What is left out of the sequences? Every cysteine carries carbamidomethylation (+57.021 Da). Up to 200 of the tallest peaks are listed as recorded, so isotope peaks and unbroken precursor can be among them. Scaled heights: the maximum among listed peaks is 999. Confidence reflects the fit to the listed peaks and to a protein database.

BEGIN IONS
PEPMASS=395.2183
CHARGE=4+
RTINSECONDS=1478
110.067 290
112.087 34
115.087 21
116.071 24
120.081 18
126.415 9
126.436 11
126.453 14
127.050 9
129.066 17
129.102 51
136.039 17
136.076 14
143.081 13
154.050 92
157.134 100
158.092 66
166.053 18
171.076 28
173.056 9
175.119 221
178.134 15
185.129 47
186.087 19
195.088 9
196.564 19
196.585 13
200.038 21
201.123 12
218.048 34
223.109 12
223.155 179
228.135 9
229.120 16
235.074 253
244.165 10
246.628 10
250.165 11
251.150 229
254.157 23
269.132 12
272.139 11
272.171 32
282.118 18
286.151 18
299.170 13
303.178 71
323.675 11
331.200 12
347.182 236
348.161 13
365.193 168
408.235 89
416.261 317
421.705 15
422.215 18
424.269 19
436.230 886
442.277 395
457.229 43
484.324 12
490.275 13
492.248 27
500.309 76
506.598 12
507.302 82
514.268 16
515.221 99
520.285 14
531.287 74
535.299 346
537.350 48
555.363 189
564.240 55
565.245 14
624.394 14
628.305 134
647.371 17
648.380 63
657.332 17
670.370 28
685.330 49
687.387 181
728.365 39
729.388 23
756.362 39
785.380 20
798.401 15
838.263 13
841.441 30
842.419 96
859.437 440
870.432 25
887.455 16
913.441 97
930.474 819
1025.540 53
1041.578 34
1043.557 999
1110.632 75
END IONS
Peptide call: HINAVLAGDRDIGAR
Confidence: 99%
Next best: none
Formula: C66H112N24O21
Monoisotopic mass: 1576.8434 Da
Error: +0.4 ppm
Share of listed intensity explained: 69%
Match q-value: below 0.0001
Source protein: Fimbrin (SMACR_06170, A0A8S8ZRL9)
Location: 148-162
Precursor neutral mass: 1576.844 Da
Residues the ladder does not order: H1-I2, G8-D9, G13-A14
Fragment assignments: {"112.087": "immonium R-NH3", "129.066": "int AG", "157.134": "int LA-CO", "158.092": "y1-NH3", "173.056": "int GD", "175.119": "y1", "185.129": "int LA", "186.087": "int NA", "201.123": "int DI-CO", "223.155": "a2", "228.135": "int IN", "229.120": "int DI", "251.150": "b2", "286.151": "y3-NH3", "299.170": "int INA", "303.178": "y3", "347.182": "b3-H2O", "365.193": "b3", "408.235": "a4", "416.261": "y4", "421.705": "y8-NH3^2", "436.230": "b4", "457.229": "y9-NH3^2", "507.302": "a5", "531.287": "y5", "535.299": "b5", "648.380": "b6", "687.387": "y6", "842.419": "y8-NH3", "859.437": "y8", "913.441": "y9-NH3", "930.474": "y9", "1025.540": "y10-H2O", "1043.557": "y10"}

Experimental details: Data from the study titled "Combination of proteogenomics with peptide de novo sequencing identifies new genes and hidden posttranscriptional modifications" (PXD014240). The origin of the sample is Sordaria macrospora. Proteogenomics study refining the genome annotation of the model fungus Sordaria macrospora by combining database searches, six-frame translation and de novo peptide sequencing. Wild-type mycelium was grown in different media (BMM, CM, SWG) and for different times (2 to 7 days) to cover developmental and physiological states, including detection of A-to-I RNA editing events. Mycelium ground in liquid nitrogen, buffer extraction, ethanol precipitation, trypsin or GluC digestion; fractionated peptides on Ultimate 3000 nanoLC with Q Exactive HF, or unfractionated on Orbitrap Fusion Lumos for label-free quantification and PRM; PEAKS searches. The digestion used trypsin.